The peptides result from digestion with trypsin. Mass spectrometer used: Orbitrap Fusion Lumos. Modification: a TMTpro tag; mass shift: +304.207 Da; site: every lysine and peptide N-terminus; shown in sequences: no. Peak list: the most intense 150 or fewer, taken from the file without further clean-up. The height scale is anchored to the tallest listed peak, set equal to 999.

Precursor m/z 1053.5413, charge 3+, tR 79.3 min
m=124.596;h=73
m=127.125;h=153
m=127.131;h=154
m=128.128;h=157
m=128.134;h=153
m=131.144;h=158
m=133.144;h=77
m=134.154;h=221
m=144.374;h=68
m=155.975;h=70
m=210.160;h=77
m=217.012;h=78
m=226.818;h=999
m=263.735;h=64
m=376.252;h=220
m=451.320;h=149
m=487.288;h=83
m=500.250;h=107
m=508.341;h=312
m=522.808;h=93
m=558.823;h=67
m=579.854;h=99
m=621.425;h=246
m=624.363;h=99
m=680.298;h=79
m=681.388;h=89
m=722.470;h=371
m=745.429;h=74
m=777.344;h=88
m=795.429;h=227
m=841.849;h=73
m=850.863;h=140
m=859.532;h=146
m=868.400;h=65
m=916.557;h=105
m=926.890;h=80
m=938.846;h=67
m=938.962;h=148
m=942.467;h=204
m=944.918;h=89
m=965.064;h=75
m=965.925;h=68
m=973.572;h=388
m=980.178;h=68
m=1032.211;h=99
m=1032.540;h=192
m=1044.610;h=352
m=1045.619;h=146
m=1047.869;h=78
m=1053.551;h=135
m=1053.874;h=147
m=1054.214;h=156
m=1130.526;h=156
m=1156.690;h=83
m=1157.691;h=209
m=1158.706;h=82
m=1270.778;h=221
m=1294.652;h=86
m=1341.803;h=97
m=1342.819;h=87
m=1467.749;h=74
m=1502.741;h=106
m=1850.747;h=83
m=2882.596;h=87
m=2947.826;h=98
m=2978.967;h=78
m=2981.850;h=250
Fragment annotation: 451.320 y1 +K, 508.341 y2 +G, 621.425 y3 +L, 722.470 y4 +T, 859.532 y5 +H, 916.557 y6 +G, 973.572 y7 +G, 487.288 y7²⁺, 1044.610 y8 +A, 522.808 y8²⁺, 1157.691 y9 +I, 1270.778 y10 +L, 1341.803 y11 +A, 376.252 b1 +A, 624.363 b3 +TF, 681.388 b4 +G, 795.429 b5 +N, 942.467 b6 +M[Oxidation], 1130.526 b8 +GM, 1032.211 precursor-CH4SO³⁺, 1047.869 precursor-NH3³⁺, 127.125 reporter ion, 127.131 reporter ion, 128.128 reporter ion, 128.134 reporter ion, 131.144 reporter ion, 133.144 reporter ion, 134.154 reporter ion, 1032.540 precursor-CH4SO³⁺ 13C, 1045.619 y8 13C
Match: ATFGNM[Oxidation]GMNDEETVALIAGGHTLGK (0.99)
Calculated mass: 3157.6033 Da
Precursor neutral mass: 3157.602 Da